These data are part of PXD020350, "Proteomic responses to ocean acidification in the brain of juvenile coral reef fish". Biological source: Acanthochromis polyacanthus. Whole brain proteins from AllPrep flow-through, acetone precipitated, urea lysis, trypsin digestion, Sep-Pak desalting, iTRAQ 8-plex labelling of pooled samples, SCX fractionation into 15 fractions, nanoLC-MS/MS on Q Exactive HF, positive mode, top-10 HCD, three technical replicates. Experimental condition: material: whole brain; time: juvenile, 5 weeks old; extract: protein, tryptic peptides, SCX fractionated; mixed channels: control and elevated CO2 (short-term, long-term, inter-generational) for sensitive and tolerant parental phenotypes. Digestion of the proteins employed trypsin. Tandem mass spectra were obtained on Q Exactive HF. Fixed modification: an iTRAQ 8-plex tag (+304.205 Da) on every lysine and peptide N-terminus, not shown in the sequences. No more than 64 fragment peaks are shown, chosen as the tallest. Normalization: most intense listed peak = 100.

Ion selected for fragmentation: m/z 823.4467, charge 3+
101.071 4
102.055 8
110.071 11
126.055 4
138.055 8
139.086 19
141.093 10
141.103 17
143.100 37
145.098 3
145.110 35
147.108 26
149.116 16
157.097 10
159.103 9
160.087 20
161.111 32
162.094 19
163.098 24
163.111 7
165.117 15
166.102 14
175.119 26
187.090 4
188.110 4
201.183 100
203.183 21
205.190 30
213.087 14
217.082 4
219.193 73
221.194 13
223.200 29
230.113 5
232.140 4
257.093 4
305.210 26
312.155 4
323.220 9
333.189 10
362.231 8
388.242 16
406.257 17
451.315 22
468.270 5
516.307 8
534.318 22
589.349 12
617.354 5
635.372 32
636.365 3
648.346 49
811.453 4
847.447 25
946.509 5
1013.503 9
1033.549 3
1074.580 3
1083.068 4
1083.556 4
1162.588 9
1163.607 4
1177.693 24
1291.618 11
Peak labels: {"175.119": "y1+ +R", "232.140": "y2+ +G", "333.189": "y3+ +T", "648.346": "y6+ +PAF", "1177.693": "y8+ +PK", "589.349": "y8++", "811.453": "y12++", "406.257": "b1+ +T", "534.318": "b2+ +Q", "635.372": "b3+ +T", "847.447": "b5+ +PD", "946.509": "b6+ +V", "1033.549": "b7+ +S", "1162.588": "b8+ +E", "1291.618": "b9+ +E", "516.307": "b2-H2O+", "617.354": "b3-H2O+", "312.155": "internal PDV", "101.071": "Q immonium", "102.055": "E immonium", "305.210": "intact tag"}
Top candidate: TQTPDVSEEPKPAFTGR
Chance of being right: 0.99
Modified residues: only the fixed ones; Elemental formula: C94[13C]14H174N28[15N]2O35; Intensity explained: 30%; Backbone bonds with an ion: 12 of 16; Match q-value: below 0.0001; Precursor neutral mass: 2467.318 Da; Stretches of unproven order: P4-D5, P10-K11, P12-F14